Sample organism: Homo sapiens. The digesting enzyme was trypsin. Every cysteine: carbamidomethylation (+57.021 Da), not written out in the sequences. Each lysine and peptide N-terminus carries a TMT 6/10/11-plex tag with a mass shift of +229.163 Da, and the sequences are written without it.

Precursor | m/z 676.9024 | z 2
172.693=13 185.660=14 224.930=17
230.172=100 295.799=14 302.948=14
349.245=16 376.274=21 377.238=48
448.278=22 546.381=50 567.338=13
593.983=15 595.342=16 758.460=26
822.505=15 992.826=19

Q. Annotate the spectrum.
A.
mz,ion
230.172,intact tag
349.245,a1
376.274,y1
377.238,b1
448.278,b2
546.381,y3
595.342,b3
758.460,y5

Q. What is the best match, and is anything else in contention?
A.
1. FAFPDAVK (98%)

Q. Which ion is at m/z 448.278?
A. m/z 448.278 is labelled b2, which refers to the first 2 residues (FA), charge 1+.